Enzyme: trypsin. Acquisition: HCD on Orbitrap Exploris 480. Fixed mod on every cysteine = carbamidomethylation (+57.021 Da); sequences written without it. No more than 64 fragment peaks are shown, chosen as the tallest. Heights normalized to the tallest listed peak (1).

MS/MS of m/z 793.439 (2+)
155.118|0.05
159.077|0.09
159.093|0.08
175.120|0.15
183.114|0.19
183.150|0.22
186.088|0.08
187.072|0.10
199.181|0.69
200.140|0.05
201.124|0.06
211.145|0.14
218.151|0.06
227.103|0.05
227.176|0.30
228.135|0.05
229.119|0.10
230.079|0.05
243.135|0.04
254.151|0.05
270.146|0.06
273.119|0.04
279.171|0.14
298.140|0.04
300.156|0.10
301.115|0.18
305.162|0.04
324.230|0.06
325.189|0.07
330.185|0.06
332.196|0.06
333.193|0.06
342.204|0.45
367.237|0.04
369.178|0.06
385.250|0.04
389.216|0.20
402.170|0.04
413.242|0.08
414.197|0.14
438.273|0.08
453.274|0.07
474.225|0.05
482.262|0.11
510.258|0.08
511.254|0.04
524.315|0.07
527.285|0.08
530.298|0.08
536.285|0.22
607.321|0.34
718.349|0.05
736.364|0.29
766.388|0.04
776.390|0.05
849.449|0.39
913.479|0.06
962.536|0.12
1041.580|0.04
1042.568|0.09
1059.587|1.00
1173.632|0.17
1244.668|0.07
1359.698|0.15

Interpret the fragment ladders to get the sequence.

The precursor m/z of 793.439 at charge 2+ translates to a neutral mass of 1584.863 Da.

Here is the y series, read from the C-terminus and starting from water plus a proton (19.018):
y2 218.151: +199.133 = possibly A + K
y3 332.196: +114.045 = N
y4 389.216: +57.020 = G
y5 536.285: +147.069 = F
y6 607.321: +71.036 = A
y7 736.364: +129.043 = E
y8 849.449: +113.085 = L/I
y9 962.536: +113.087 = L/I
y10 1059.587: +97.051 = P
y11 1173.632: +114.045 = N
y12 1244.668: +71.036 = A
y13 1359.698: +115.030 = D
From: last y ion; to: whole peptide (MH+); difference: 226.17 = possibly L/I + L/I

b series, read from the N-terminus, beginning at a proton (1.007):
b2 227.176: +226.169 = possibly L/I + L/I
b3 342.204: +115.028 = D
b4 413.242: +71.038 = A
b5 527.285: +114.043 = N

Reading, N- to C-terminus: (226.169 Da)DANPLLEAFGN(199.133 Da) (unresolved stretches are given as masses). L is written for L/I.

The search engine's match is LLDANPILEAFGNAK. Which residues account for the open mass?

226.169 = LL (calculated 226.168)
199.133 = AK (calculated 199.132)
Calculated mass 1584.851 Da; observed 1584.863 Da.

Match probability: 90%
Assignments:
  1059.59 y10+
  199.18 a2+
  342.20 b3+
  849.45 y8+
  607.32 y6+
  227.18 b2+
  736.36 y7+
  536.29 y5+
  183.15 internal PI-CO
  389.22 y4+
  301.12 internal DAN
  1173.63 y11+
  1359.70 y13+
  414.20 internal LDAN
  211.15 internal PI
  962.54 y9+
  300.16 internal LDA
  187.07 internal DA
  229.12 internal LD
  159.08 internal DA-CO
  1042.57 y10-NH3+
  413.24 b4+
  530.30 y10++
  527.29 b5+
  438.27 internal NPIL
  186.09 internal AN
  510.26 b5-NH3+
  453.27 internal PILE
  1244.67 y12+
  325.19 internal NPI
  324.23 internal PIL
  201.12 y2-NH3+
  218.15 y2+
  332.20 y3+
  718.35 y7-H2O+
  200.14 y2-H2O+
  243.14 internal LE
  1041.58 y10-H2O+